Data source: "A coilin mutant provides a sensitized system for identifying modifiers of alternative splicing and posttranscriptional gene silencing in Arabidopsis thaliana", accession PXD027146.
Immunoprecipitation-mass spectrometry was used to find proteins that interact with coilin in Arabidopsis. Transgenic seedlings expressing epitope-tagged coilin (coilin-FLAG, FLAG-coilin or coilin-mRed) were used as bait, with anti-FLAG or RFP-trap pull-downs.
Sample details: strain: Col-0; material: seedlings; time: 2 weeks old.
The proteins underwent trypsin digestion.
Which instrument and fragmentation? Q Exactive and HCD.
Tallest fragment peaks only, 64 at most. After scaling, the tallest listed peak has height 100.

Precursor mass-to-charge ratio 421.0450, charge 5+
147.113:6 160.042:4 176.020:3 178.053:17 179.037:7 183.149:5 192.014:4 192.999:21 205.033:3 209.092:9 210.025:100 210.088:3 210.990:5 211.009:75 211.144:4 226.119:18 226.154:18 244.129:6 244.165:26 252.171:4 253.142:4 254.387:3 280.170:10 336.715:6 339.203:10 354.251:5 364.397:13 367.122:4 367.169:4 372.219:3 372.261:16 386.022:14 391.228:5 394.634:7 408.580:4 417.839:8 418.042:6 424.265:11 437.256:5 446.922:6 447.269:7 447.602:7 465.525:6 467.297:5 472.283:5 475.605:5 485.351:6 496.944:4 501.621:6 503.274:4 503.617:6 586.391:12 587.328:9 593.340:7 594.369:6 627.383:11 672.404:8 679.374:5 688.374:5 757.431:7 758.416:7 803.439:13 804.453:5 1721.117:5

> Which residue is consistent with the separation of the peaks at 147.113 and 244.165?
Subtraction gives 97.052, which matches the residue mass of proline (P) (97.053).

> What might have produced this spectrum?
DKLNKYGRPLLGC[Carbamidomethyl]TIKPK (0.99)

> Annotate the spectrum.
y1+ 147.11 | y2+ 244.17 | y3+ 372.26 | y5+ 586.39 | y7+ 803.44 | y12+++ 447.27 | y13+++ 501.62 | b2+ 244.13 | b10++ 593.34 | y2-H2O+ 226.15 | y3-H2O+ 354.25 | b2-H2O+ 226.12 | b3-H2O+ 339.20 | int. GRPL 424.27 | y12+++ M+1 447.60

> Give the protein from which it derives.
Ribulose bisphosphate carboxylase large chain (rbcL, O03042), residues 160 to 177; it is shared, with other genes numbering 1.

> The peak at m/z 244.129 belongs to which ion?
m/z 244.129: b2+, the first 2 residues (DK), charge 1+.